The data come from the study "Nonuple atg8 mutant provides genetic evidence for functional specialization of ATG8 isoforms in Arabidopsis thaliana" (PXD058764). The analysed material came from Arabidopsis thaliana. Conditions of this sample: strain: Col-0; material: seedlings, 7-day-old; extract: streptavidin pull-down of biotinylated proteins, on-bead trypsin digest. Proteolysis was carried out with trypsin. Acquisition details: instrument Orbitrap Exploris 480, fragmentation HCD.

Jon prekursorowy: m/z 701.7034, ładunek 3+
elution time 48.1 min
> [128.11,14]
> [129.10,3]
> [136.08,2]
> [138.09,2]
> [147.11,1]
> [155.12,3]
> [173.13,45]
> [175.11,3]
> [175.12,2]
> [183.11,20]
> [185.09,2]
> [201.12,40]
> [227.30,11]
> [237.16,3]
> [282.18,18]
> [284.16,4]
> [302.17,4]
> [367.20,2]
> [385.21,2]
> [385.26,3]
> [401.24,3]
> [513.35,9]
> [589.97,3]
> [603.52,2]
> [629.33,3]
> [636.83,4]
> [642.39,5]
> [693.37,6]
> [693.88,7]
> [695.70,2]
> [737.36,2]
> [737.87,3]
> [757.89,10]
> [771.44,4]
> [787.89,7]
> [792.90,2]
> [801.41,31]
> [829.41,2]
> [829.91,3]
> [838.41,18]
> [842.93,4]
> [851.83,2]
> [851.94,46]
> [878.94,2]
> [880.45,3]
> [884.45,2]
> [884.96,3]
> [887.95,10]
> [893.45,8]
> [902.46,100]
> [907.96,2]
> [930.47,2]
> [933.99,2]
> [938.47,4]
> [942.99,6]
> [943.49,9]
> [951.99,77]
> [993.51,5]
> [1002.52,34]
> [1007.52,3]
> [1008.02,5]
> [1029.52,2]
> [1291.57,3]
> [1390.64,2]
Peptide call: VTVTTSEISREEEEPIRK - secure
Modified residues: none
Precursor error: +1.4 ppm
Matched intensity: 79%
Measured neutral mass: 2102.088 Da
Order not fixed by the main ion series: S9-R10, P15-R17
Assigned peaks:
129.10	y(1)-H2O
147.11	y(1)
173.13	a(2)
183.11	b(2)-H2O
201.12	b(2)
282.18	b(3)-H2O
284.16	internal-TVT-H2O
302.17	internal-TVT
401.24	b(4)
513.35	y(4)
636.83	y(10)^2
642.39	y(5)
693.37	y(11)^2
693.88	y(11)^2 M+1
695.70	p-H2O^3
757.89	y(12)^2
771.44	y(6)
792.90	y(13)-NH3^2
801.41	y(13)^2
842.93	y(14)-H2O^2
851.94	y(14)^2
893.45	y(15)-H2O^2
902.46	y(15)^2
942.99	y(16)-H2O^2
943.49	y(16)-NH3^2
951.99	y(16)^2
993.51	y(17)-H2O^2
1002.52	y(17)^2
1029.52	y(8)